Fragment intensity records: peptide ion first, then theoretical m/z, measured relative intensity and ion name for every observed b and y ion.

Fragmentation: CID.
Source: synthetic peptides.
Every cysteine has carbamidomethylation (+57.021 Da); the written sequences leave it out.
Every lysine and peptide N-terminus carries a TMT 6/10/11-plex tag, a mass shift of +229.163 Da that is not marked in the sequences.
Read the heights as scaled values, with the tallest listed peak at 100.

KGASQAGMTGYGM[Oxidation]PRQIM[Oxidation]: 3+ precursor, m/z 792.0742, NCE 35
465.792, 43 (b(5)^2+)
501.311, 57 (b(6)^2+)
529.822, 100 (b(7)^2+)
595.342, 86 (b(8)^2+)
645.866, 100 (b(9)^2+)
660.350, 57 (y(5))
674.376, 71 (b(10)^2+)
715.487, 57 (b(3))
755.908, 71 (b(11)^2+)
857.936, 71 (b(13)^2+)
864.407, 29 (y(7))
1084.491, 29 (y(9))
1105.085, 14 (b(17)^2+)
1185.539, 29 (y(10))

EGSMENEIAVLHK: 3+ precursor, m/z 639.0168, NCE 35
257.171, 18 (y(2)^2+)
313.713, 13 (y(3)^2+)
359.213, 4 (b(1))
363.247, 9 (y(4)^2+)
376.276, 46 (y(1))
398.766, 9 (y(5)^2+)
416.234, 2 (b(2))
455.308, 6 (y(6)^2+)
513.335, 100 (y(2))
519.829, 2 (y(7)^2+)
576.851, 6 (y(8)^2+)
626.419, 44 (y(3))
634.307, 6 (b(4))
725.487, 17 (y(4))
750.408, 2 (y(11)^2+)
763.349, 14 (b(5))
770.387, 19 (b(12)^2+)
778.919, 3 (y(12)^2+)
796.524, 20 (y(5))
877.392, 6 (b(6))
909.608, 3 (y(6))
1006.435, 41 (b(7))
1119.519, 10 (b(8))
1190.556, 16 (b(9))
1289.625, 9 (b(10))
1402.708, 10 (b(11))

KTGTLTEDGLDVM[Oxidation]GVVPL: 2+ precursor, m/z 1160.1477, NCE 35
587.428, 1 (b(1))
681.387, 1 (b(9)^2+)
688.476, 1 (b(2))
737.930, 2 (b(10)^2+)
795.443, 19 (b(11)^2+)
845.444, 11 (y(8))
918.495, 11 (b(13)^2+)
947.006, 16 (b(14)^2+)
959.629, 2 (b(5))
996.540, 56 (b(15)^2+)
1046.074, 100 (b(16)^2+)
1060.677, 1 (b(6))
1189.719, 2 (b(7))
1304.746, 13 (b(8))
1474.852, 2 (b(10))
1589.879, 3 (b(11))
1688.947, 3 (b(12))

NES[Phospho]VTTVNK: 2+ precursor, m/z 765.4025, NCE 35
344.213, 28 (b(1))
345.721, 11 (y(4)^2+)
376.276, 50 (y(1))
445.779, 4 (y(6)^2+)
473.256, 79 (b(2))
490.319, 73 (y(2))
529.278, 7 (y(7)^2+)
589.387, 36 (y(3))
593.800, 7 (y(8)^2+)
640.254, 10 (b(3))
690.435, 53 (y(4))
739.323, 26 (b(4))
791.482, 92 (y(5))
840.370, 5 (b(5))
890.551, 100 (y(6))
941.418, 6 (b(6))
1040.486, 12 (b(7))
1057.549, 48 (y(7))
1154.529, 14 (b(8))
1186.592, 4 (y(8))

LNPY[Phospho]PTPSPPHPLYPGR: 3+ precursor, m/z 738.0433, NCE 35
329.193, 11 (y(3))
343.254, 11 (b(1))
351.700, 6 (y(6)^2+)
420.230, 14 (y(7)^2+)
457.297, 31 (b(2))
468.756, 3 (y(8)^2+)
492.257, 7 (y(4))
517.283, 100 (y(9)^2+)
554.350, 3 (b(3))
560.799, 5 (y(10)^2+)
605.341, 5 (y(5))
609.325, 34 (y(11)^2+)
659.849, 5 (y(12)^2+)
702.393, 49 (y(6))
708.375, 12 (y(13)^2+)
755.868, 6 (b(11)^2+)
797.380, 14 (b(4))
804.395, 5 (b(12)^2+)
829.890, 7 (y(14)^2+)
839.452, 7 (y(7))
860.937, 6 (b(13)^2+)
878.416, 20 (y(15)^2+)
894.432, 2 (b(5))
935.438, 7 (y(16)^2+)
936.505, 12 (y(8))
942.468, 28 (b(14)^2+)
990.995, 2 (b(15)^2+)
995.480, 19 (b(6))
1019.505, 6 (b(16)^2+)
1033.558, 8 (y(9))
1120.590, 3 (y(10))
1179.565, 8 (b(8))
1217.643, 5 (y(11))
1318.690, 13 (y(12))
1415.743, 2 (y(13))

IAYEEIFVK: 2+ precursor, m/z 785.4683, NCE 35
343.254, 50 (b(1))
376.276, 75 (y(1))
414.291, 50 (b(2))
475.344, 49 (y(2))
577.355, 38 (b(3))
578.826, 8 (y(7)^2+)
622.413, 92 (y(3))
706.397, 71 (b(4))
735.497, 62 (y(4))
835.440, 83 (b(5))
864.539, 53 (y(5))
948.524, 74 (b(6))
993.582, 46 (y(6))
1095.592, 61 (b(7))
1156.645, 61 (y(7))
1194.661, 46 (b(8))
1227.682, 100 (y(8))

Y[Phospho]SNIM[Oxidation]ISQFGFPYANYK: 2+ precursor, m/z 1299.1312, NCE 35
376.276, 8 (y(1))
473.200, 6 (b(1))
539.339, 11 (y(2))
560.232, 2 (b(2))
653.382, 10 (y(3))
668.350, 1 (y(9)^2+)
674.275, 9 (b(3))
724.419, 13 (y(4))
787.359, 18 (b(4))
832.438, 4 (y(12)^2+)
887.482, 4 (y(5))
905.955, 1 (y(13)^2+)
934.394, 14 (b(5))
962.497, 17 (y(14)^2+)
984.535, 100 (y(6))
1019.519, 11 (y(15)^2+)
1047.478, 24 (b(6))
1063.035, 5 (y(16)^2+)
1131.604, 13 (y(7))
1134.510, 9 (b(7))
1188.625, 46 (y(8))
1262.569, 11 (b(8))
1335.693, 23 (y(9))
1409.637, 15 (b(9))
1463.752, 8 (y(10))
1466.659, 10 (b(10))
1550.784, 41 (y(11))
1613.727, 33 (b(11))
1663.868, 8 (y(12))
1710.780, 2 (b(12))
1810.904, 5 (y(13))
1873.843, 3 (b(13))
1923.988, 3 (y(14))
1944.880, 5 (b(14))

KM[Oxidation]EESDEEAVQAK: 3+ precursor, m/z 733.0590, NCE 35
288.189, 4 (y(3)^2+)
337.724, 2 (y(4)^2+)
373.242, 2 (y(5)^2+)
376.276, 42 (y(1))
432.257, 8 (b(3)^2+)
447.313, 67 (y(2))
496.778, 11 (b(4)^2+)
540.294, 4 (b(5)^2+)
559.798, 5 (y(8)^2+)
575.371, 100 (y(3))
587.428, 5 (b(1))
597.807, 5 (b(6)^2+)
603.314, 2 (y(9)^2+)
662.329, 32 (b(7)^2+)
667.836, 4 (y(10)^2+)
674.440, 47 (y(4))
726.850, 11 (b(8)^2+)
745.477, 33 (y(5))
762.369, 87 (b(9)^2+)
805.875, 1 (y(12)^2+)
811.903, 82 (b(10)^2+)
863.506, 2 (b(3))
874.520, 19 (y(6))
875.932, 49 (b(11)^2+)
911.451, 18 (b(12)^2+)
992.549, 2 (b(4))
1003.562, 37 (y(7))
1118.589, 2 (y(8))
1205.621, 6 (y(9))
1323.650, 1 (b(7))
1334.664, 5 (y(10))
1452.693, 1 (b(8))
1523.730, 2 (b(9))
1622.798, 2 (b(10))

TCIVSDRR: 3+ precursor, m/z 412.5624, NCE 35
175.119, 63 (y(1))
223.627, 6 (y(3)^2+)
267.143, 10 (y(4)^2+)
316.677, 17 (y(5)^2+)
331.220, 25 (y(2))
373.219, 10 (y(6)^2+)
446.247, 6 (y(3))
453.235, 12 (y(7)^2+)
491.249, 77 (b(2))
531.284, 58 (b(7)^2+)
533.279, 27 (y(4))
604.333, 73 (b(3))
632.347, 8 (y(5))
703.401, 12 (b(4))
905.460, 100 (y(7))

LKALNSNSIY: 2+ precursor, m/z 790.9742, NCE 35
343.254, 2 (b(1))
496.240, 2 (y(4))
499.842, 12 (b(5)^2+)
543.358, 5 (b(6)^2+)
583.272, 5 (y(5))
600.379, 56 (b(7)^2+)
643.895, 100 (b(8)^2+)
700.512, 95 (b(2))
771.549, 3 (b(3))
884.633, 5 (b(4))
998.676, 4 (b(5))
1085.708, 1 (b(6))
1199.751, 1 (b(7))
1238.694, 2 (y(9))
1286.783, 2 (b(8))